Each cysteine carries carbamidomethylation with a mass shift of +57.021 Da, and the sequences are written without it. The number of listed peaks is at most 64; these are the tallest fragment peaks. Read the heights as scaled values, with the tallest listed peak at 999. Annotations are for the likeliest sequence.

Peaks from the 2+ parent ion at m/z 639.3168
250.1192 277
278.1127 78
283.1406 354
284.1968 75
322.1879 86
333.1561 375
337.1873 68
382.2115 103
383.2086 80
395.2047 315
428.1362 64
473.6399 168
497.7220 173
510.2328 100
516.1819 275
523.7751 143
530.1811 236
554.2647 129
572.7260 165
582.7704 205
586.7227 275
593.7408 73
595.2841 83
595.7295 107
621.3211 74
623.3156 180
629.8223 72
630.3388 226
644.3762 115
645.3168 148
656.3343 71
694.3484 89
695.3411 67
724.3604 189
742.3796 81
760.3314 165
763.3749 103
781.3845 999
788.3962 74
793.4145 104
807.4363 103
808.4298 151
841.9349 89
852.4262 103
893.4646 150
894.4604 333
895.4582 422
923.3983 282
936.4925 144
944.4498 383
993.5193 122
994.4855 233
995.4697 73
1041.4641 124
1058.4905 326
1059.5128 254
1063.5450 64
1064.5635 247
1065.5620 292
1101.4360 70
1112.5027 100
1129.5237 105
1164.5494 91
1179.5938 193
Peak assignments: y5+ = 645.32 | y6+ +D = 760.33 | y7+ +Y = 923.40 | y8++ +A = 497.72 | y9++ +L = 554.26 | y10+ +G = 1164.55 | y10++ = 582.77 | b3+ +IGL = 284.20
Candidate peptides: {"IGLAYDHFADR": "90%"}
Mods: none | Molecular formula: C58H84N16O17 | Bond coverage: 6 of 10 | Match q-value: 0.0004 | From protein: Tetratricopeptide repeat protein (MXAN_4870, Q1D2U5) | Protein's organism: Myxococcus xanthus | Neutral mass: 1276.619 Da

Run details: The sample comes from Myxococcus xanthus DK 1622. The sample: strain: DK1622 background; material: cells. Proteins were subjected to digestion with trypsin. The mass spectrometer used was Orbitrap Exploris 480, with HCD as the fragmentation method.